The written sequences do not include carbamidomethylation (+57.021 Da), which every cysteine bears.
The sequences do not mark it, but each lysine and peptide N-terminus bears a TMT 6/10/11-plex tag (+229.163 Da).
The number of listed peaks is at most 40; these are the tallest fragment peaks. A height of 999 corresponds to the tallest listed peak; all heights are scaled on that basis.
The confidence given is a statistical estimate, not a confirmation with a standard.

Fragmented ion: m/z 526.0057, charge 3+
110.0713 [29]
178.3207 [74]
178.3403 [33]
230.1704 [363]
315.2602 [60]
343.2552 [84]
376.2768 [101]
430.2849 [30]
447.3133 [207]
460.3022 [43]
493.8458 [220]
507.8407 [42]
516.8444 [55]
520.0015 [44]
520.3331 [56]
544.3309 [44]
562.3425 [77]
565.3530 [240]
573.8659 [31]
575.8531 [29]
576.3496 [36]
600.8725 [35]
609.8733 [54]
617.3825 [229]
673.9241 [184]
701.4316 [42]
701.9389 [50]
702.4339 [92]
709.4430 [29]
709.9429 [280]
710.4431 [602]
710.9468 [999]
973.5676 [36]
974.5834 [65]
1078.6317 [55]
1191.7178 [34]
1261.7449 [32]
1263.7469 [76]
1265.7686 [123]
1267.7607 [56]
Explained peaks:
| m/z | ion |
|---|---|
| 376.2768 | y_1 |
| 447.3133 | y_2 |
| 562.3425 | y_3 |
| 460.3022 | y_4^2 |
| 516.8444 | y_5^2 |
| 573.8659 | y_6^2 |
| 617.3825 | y_7^2 |
| 343.2552 | b_1 |
| 430.2849 | b_2 |
| 544.3309 | b_3 |
| 507.8407 | b_5^2 |
| 565.3530 | b_6^2 |
| 600.8725 | b_7^2 |
| 315.2602 | a_1 |
| 520.0015 | precursor-H2O^3 |
| 520.3331 | precursor-NH3^3 |
| 230.1704 | tag ion |
Candidate sequences:
* ISNLKDAK [very high]
Chemical formula: C62[13C]12H129N14[15N]3O19 | Calculated monoisotopic mass: 1574.9964 Da | Error: -0.7 ppm | Bonds covered: 7 of 7 | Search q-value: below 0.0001 | Residues the ladder does not order: none

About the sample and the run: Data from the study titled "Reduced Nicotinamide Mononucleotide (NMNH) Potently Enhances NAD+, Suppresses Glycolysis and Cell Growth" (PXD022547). The biological material was derived from Homo sapiens. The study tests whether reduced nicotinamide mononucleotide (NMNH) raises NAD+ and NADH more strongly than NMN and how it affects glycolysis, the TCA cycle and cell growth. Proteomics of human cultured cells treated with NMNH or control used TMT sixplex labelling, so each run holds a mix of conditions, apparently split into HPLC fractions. Sample conditions: material: cultured cells. The digest was prepared with trypsin. Instrument = Orbitrap Fusion Lumos; fragmentation = HCD.